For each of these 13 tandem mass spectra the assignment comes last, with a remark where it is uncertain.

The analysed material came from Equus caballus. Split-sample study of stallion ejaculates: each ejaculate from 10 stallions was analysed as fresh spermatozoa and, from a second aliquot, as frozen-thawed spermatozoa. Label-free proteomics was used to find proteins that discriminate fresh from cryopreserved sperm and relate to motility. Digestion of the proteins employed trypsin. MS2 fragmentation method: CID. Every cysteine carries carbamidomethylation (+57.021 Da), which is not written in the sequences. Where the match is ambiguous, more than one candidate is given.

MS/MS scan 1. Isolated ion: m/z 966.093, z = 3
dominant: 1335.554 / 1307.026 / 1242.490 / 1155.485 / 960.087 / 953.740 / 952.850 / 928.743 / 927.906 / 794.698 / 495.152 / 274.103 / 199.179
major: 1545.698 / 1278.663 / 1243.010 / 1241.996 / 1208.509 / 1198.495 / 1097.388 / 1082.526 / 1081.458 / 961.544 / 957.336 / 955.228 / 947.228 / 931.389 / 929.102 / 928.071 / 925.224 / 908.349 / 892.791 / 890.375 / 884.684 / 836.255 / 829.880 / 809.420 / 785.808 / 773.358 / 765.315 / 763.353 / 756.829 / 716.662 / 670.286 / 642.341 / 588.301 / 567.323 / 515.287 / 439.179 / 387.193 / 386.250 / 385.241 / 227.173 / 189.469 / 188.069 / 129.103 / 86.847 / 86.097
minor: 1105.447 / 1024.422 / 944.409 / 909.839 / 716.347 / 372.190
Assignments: 763.35 (y7), 944.41 (y17 2+), 1024.42 (y18 2+), 1081.46 (y19 2+), 1198.50 (y21 2+), 1242.00 (y22 2+), 227.17 (b2), 716.35 (b7-H2O), 1105.45 (b10-H2O), 199.18 (a2), 960.09 (p-NH3 3+), 86.10 (imm. L/I), 1242.49 (y22 2+ isotope)
ID: LLGESSFNCDDISEGENKHSEPSTSR with an M+1 precursor
How sure: tentative
Other candidates: -

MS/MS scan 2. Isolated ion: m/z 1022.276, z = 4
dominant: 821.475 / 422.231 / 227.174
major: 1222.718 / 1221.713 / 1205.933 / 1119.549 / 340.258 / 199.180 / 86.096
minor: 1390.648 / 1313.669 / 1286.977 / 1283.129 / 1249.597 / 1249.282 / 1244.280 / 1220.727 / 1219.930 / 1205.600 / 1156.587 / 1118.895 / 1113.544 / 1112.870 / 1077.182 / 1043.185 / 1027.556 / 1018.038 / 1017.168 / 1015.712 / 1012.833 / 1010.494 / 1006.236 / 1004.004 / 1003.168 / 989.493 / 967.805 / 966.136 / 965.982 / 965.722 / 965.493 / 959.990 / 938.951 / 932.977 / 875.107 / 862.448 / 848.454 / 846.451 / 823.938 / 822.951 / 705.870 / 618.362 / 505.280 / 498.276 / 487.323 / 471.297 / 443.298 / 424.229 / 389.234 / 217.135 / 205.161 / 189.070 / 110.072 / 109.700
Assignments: 389.23 (y3), 1004.00 (y18 2+), 875.11 (y23 3+), 989.49 (y26 3+), 1118.90 (y29 3+), 1156.59 (y30 3+), 1205.60 (y31 3+), 1249.28 (y32 3+), 1286.98 (y33 3+), 227.17 (b2), 340.26 (b3), 471.30 (b4), 618.36 (b5), 1313.67 (b34 3+), 505.28 (y9-H2O 2+), 199.18 (a2), 86.10 (imm. L/I), 110.07 (imm. H), 1205.93 (y31 3+ isotope)
ID: ILLMFLDICTELSKLCQHFEALHSGTPVTNNLLEK with an M+1 precursor
How sure: speculative
Other candidates: -

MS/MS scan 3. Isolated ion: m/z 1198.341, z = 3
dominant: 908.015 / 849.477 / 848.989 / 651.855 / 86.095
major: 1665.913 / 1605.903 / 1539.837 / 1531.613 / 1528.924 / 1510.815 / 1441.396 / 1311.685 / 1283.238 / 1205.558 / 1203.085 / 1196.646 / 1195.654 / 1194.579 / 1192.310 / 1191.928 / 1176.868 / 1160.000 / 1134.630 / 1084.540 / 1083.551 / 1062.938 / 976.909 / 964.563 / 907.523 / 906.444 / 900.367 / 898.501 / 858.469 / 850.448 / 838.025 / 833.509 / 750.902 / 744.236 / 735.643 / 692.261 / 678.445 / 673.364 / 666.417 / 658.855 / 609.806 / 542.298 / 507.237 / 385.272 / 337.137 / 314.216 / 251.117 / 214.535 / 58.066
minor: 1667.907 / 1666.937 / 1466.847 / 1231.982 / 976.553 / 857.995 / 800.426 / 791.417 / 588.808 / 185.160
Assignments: none made
ID: no confident match

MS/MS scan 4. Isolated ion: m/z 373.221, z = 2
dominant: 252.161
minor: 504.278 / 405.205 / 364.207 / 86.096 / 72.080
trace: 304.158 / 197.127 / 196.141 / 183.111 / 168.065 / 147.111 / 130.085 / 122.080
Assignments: 364.21 (p-NH3 2+), 72.08 (imm. V), 86.10 (imm. L/I)
ID: LVGAAASR with an M+1 precursor
How sure: tentative
Other candidates: -

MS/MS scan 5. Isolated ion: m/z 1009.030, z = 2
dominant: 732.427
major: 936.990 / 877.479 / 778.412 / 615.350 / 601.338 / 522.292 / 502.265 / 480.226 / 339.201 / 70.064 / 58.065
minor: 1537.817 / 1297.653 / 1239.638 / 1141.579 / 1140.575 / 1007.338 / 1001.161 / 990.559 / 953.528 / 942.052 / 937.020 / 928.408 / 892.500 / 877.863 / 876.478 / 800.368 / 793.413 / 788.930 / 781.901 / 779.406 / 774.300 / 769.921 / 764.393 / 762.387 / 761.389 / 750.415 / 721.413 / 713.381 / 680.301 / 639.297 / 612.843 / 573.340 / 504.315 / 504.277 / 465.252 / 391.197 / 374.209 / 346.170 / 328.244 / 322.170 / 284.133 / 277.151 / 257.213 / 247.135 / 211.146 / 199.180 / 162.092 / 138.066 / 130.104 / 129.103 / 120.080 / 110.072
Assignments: none made
ID: none found

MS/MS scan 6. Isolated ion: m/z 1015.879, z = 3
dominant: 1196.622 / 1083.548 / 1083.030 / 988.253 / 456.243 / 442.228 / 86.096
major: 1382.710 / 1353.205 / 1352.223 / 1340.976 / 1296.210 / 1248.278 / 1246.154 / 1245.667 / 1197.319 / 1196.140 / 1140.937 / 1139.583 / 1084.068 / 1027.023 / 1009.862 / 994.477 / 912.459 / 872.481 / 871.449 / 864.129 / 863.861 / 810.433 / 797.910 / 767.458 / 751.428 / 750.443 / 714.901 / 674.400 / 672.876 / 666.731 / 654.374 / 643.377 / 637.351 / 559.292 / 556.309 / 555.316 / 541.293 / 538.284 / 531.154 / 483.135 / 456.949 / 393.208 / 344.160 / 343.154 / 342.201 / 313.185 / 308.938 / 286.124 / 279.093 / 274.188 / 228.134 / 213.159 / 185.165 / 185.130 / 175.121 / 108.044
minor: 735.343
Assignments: 175.12 (y1), 274.19 (y2), 810.43 (y6), 797.91 (y13 2+), 1083.03 (y18 2+), 1139.58 (y19 2+), 1196.14 (y20 2+), 1245.67 (y21 2+), 1352.22 (y23 2+), 213.16 (b2), 342.20 (b3), 456.24 (b4), 555.32 (b5), 654.37 (b6), 767.46 (b7), 538.28 (b5-NH3), 637.35 (b6-NH3), 750.44 (b7-NH3), 185.17 (a2), 1009.86 (p-NH3 3+), 313.19 (int. NVV), 442.23 (int. VENV), 86.10 (imm. L/I)
ID: IVENVVLIDNILDTIFSQAHYHVHVR with an M+1 precursor
How sure: good
Other candidates: -

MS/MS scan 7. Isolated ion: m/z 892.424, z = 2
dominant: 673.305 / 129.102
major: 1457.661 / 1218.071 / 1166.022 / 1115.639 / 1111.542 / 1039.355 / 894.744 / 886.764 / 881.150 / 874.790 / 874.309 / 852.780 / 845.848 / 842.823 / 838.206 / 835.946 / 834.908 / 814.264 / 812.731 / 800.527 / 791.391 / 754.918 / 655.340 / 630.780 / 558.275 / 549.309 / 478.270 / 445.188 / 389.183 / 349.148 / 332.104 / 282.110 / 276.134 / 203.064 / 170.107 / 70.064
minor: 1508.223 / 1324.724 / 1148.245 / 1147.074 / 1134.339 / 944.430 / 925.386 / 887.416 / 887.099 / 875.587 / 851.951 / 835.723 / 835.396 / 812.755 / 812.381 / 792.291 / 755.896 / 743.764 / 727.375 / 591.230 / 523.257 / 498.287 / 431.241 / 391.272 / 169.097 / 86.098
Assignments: 1111.54 (y9), 791.39 (y13 2+), 834.91 (y14 2+), 203.06 (b2), 332.10 (b3), 445.19 (b4), 558.28 (b5), 673.31 (b6), 70.06 (imm. P), 86.10 (imm. L/I)
ID: N[Deamidated]SELIDPSFQWHGPR
How sure: speculative
Other candidates: -

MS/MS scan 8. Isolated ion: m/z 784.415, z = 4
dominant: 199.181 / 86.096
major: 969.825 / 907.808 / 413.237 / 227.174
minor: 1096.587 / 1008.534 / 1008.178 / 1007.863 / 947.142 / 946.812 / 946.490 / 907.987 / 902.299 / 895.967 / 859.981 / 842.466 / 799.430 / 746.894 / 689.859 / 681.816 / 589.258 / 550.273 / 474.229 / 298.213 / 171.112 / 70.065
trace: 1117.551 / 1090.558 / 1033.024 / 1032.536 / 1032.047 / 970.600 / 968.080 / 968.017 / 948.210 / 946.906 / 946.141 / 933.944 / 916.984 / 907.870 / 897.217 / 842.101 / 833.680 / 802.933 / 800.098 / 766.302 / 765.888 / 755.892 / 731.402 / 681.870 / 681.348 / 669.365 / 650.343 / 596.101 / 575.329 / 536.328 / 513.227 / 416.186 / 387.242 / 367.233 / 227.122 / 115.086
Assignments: 650.34 (y5), 575.33 (y10 2+), 746.89 (y13 2+), 859.98 (y15 2+), 968.02 (y17 2+), 1032.54 (y18 2+), 1096.59 (y19 2+), 731.40 (y19 3+), 799.43 (y21 3+), 842.10 (y23 3+), 946.49 (y26 3+), 1007.86 (y28 3+), 227.17 (b2), 298.21 (b3), 413.24 (b4), 681.35 (y12-H2O 2+), 199.18 (a2), 70.07 (imm. P), 86.10 (imm. L/I)
ID: LLADPTGAFGKETDLLLDDSLVSLFGN[Deamidated]RR
How sure: fair
Other candidates: -

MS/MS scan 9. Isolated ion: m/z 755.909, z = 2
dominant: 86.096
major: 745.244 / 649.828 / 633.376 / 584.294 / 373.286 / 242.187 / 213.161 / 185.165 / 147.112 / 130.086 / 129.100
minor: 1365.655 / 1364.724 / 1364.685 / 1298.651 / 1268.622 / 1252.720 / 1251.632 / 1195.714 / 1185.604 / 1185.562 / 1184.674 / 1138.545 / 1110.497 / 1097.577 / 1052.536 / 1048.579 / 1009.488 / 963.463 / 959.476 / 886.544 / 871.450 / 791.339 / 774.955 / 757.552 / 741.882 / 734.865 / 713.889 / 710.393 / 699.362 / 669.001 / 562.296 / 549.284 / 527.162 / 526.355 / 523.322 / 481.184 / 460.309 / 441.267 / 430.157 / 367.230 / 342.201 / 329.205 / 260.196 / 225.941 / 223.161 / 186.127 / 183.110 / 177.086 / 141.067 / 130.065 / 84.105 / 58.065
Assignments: 147.11 (y1), 260.20 (y2), 373.29 (y3), 460.31 (y4), 1048.58 (y9), 1185.56 (y10), 1298.65 (y11), 649.83 (y11 2+), 699.36 (y12 2+), 213.16 (b2), 1138.55 (b10), 1251.63 (b11), 1364.72 (b12), 130.09 (y1-NH3), 242.19 (y2-H2O), 584.29 (y10-H2O 2+), 185.17 (a2), 86.10 (imm. L/I)
ID: LVLDLSCEVSLLK and a sodium ion in place of a proton (+21.982 Da), position not fixed by the fragments
How sure: good
Other candidates: -

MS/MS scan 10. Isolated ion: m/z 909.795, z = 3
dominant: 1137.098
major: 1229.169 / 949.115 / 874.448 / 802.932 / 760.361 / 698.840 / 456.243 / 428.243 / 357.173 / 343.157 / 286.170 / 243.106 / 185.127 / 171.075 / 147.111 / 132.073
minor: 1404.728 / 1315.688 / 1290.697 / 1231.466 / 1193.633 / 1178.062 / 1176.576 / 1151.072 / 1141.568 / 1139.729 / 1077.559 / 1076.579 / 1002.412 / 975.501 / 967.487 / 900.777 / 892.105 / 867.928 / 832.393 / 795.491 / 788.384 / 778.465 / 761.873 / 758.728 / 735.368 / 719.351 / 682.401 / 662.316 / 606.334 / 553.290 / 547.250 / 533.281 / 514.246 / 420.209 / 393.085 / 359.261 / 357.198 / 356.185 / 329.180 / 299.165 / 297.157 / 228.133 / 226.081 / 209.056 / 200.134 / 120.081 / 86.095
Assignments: none made
ID: unidentified

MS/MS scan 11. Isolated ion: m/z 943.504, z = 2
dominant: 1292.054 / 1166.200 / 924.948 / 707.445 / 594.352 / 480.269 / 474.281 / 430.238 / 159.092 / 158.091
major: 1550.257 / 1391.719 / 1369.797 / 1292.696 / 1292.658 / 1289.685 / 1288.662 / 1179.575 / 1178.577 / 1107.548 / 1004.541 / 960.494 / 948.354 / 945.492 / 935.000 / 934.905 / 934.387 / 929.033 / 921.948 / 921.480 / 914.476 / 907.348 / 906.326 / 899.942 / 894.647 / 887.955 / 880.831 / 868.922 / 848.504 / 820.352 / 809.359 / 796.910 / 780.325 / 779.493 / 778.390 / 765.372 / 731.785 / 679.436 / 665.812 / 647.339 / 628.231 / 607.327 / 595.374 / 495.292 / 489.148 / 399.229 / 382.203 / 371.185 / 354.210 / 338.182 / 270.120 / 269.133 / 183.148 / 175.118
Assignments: none made
ID: not identified

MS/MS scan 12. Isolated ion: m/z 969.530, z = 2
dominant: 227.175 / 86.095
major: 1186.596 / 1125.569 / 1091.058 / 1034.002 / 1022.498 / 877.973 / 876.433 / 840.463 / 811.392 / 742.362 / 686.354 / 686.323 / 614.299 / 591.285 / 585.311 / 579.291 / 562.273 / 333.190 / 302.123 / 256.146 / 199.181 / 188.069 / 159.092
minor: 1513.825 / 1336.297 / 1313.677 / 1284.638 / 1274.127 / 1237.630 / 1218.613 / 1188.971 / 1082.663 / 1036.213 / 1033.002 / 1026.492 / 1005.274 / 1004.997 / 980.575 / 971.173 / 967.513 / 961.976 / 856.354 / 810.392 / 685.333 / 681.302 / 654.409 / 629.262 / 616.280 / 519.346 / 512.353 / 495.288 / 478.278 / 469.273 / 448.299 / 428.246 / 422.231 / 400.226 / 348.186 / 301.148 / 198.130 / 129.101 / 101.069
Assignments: none made
ID: not identified

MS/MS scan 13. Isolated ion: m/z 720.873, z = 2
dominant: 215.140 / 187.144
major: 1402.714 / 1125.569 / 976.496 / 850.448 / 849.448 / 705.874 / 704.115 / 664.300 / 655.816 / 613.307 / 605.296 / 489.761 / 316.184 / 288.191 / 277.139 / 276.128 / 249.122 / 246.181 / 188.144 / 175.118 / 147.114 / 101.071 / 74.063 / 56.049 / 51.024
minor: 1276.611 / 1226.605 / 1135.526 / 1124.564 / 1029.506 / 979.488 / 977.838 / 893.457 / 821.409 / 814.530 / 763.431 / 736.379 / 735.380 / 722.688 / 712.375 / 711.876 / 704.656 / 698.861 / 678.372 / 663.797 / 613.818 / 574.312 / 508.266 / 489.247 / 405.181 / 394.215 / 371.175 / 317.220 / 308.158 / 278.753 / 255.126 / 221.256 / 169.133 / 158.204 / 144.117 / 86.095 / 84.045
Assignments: 147.11 (y1), 246.18 (y2), 317.22 (y3), 574.31 (y5), 849.45 (y7), 1125.57 (y9), 1226.61 (y10), 613.82 (y10 2+), 215.14 (b2), 316.18 (b3), 605.30 (y10-NH3 2+), 1276.61 (b11-H2O), 187.14 (a2), 288.19 (a3), 711.88 (p-H2O 2+), 84.05 (imm. E-H2O), 86.10 (imm. L/I), 101.07 (imm. Q), 712.38 (p-H2O 2+ isotope), 850.45 (y7 isotope)
ID: TITFQ[Deamidated]QFQEAVK
How sure: good
Other candidates: -